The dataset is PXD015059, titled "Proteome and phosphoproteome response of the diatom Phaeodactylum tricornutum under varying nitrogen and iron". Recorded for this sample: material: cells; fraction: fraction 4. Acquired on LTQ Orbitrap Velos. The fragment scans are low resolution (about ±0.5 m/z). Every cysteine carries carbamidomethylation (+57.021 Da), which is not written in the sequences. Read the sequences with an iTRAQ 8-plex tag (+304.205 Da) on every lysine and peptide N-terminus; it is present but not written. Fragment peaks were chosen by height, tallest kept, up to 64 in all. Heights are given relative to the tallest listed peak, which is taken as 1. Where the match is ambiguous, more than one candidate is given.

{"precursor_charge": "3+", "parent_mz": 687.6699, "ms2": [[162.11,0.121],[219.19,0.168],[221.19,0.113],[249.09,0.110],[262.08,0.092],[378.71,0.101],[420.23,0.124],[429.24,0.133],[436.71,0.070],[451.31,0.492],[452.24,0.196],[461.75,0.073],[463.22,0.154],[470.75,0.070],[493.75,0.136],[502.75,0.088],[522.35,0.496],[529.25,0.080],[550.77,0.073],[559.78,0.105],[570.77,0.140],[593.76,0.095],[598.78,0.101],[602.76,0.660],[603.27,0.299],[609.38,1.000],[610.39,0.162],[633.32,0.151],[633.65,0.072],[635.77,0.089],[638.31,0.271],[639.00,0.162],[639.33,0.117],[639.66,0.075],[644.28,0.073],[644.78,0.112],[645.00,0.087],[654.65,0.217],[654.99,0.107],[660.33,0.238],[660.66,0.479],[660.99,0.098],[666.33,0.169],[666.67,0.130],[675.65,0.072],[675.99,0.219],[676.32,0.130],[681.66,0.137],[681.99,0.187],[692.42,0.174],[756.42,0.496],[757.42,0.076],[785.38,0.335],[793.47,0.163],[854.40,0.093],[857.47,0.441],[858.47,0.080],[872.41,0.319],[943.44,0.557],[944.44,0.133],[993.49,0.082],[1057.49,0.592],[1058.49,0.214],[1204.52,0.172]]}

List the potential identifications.
QCYTEAFENYK (very likely)

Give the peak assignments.
451.31 y1 +K; 857.47 y4 +ENY; 502.75 y5²⁺ +F; 756.42 b3 +QCY; 1057.49 b6 +TEA; 644.28 y8-H2O²⁺; 429.24 y4²⁺ or b4²⁺; 493.75 b5²⁺ or y5-H2O²⁺; 593.76 b7-H2O²⁺ or y7-H2O²⁺; 602.76 y7²⁺ or b7²⁺; 1204.52 b7 or y7; 681.99 p-H2O³⁺; 452.24 y1 M+1; 757.42 b3 M+1; 858.47 y4 M+1; 1058.49 b6 M+1

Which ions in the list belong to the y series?
y1, y4 and y5.